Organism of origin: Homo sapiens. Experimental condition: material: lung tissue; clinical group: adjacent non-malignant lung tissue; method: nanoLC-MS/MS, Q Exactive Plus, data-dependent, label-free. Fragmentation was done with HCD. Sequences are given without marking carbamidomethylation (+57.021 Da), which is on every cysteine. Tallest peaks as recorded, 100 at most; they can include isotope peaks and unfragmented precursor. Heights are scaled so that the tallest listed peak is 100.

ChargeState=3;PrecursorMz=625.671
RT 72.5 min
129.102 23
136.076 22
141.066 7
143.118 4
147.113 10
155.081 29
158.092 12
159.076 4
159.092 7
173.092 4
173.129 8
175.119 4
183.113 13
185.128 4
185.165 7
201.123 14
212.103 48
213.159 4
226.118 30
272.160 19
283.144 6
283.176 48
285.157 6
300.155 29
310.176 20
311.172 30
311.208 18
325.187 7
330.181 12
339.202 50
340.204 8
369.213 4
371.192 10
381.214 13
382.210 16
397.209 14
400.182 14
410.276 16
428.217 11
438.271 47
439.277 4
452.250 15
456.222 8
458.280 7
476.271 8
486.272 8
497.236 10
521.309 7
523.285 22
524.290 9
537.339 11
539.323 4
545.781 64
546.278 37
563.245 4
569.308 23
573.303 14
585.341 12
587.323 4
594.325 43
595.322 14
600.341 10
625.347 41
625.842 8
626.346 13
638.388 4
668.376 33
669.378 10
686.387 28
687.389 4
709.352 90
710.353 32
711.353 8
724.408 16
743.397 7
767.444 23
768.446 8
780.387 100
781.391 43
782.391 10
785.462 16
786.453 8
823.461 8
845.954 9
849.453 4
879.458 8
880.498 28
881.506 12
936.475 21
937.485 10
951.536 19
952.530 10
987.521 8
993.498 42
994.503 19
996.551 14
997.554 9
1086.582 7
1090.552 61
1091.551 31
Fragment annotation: 147.113 = y1 +K | 310.176 = y2 +Y | 381.214 = y3 +A | 452.250 = y4 +A | 523.285 = y5 +A | 594.325 = y6 +A | 709.352 = y7 +D | 780.387 = y8 +A | 879.458 = y9 +V | 936.475 = y10 +G | 993.498 = y11 +G | 1090.552 = y12 +P | 545.781 = y12^2 | 201.123 = b2 +VT | 573.303 = b6 | 686.387 = b7 +L | 785.462 = b8 +V | 996.551 = b11 +PGG | 129.102 = y1-H2O | 183.113 = b2-H2O | 330.181 = b3-H2O | 668.376 = b7-H2O | 767.444 = b8-H2O | 173.129 = a2 | 155.081 = internal-PG | 185.128 = internal-AL | 185.165 = internal-LV-CO | 212.103 = internal-PGG | 213.159 = internal-LV | 226.118 = internal-PGA | 285.157 = internal-GGVA | 311.172 = internal-VPGG | 339.202 = internal-PGAL | 382.210 = internal-PGGVA | 438.271 = internal-PGALV | 497.236 = internal-PGGVAD | 136.076 = immonium Y | 340.204 = internal-PGAL+i | 439.277 = internal-PGALV+i | 524.290 = y5+i | 546.278 = y12^2+i | 669.378 = b7-H2O+i | 687.389 = b7+i | 710.353 = y7+i | 711.353 = y7+2i | 768.446 = b8-H2O+i | 781.391 = y8+i | 782.391 = y8+2i | 937.485 = y10+i | 994.503 = y11+i | 997.554 = b11+i | 1091.551 = y12+i
Call: VTFPGALVPGGVADAAAAYK
Certainty: firm
Competing matches: none in contention
Formula: C87H135N21O25
Matched intensity: 69%
Protein: Elastin (ELN, P15502)
Organism: Homo sapiens
Stretches of unproven order: V1-T2, F3-A6